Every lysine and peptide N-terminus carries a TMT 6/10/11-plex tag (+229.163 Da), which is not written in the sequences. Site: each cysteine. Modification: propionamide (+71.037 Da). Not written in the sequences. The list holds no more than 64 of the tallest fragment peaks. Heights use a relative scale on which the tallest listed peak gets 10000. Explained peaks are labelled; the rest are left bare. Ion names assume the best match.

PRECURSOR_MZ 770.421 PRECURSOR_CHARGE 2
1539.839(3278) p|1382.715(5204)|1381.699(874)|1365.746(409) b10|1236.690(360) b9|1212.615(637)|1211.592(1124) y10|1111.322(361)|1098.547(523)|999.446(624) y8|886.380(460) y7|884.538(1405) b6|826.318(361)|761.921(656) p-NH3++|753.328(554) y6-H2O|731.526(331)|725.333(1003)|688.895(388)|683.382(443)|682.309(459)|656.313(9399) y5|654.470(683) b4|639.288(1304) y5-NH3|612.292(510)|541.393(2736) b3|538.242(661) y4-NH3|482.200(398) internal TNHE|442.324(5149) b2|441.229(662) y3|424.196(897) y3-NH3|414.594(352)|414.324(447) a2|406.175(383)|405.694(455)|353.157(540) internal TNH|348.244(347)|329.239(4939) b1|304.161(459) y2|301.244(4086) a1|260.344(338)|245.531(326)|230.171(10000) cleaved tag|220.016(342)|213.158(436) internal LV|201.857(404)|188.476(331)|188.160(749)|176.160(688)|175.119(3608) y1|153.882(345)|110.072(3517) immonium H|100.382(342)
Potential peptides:
  VLVLDDTNHER	99%
Molecular formula: C63[13C]4H111N18[15N]O22
Matched intensity: 78%
Backbone bonds with an ion: 8 of 10
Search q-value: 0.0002
Source protein: 2',3'-cyclic-nucleotide 3'-phosphodiesterase (Cnp, P16330)
Residues: 117-127

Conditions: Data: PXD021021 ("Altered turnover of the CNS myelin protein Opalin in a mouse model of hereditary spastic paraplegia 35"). Taxonomy: Mus musculus. Recorded for this sample: material: brain myelin; mixed conditions: wild type and FA2H knockout at 6, 13 and 17 months. The digesting enzyme was trypsin. Acquisition instrument: LTQ Orbitrap Velos. The peak lists were processed by MaxQuant, which moves fragments of known charge to their 1+ m/z.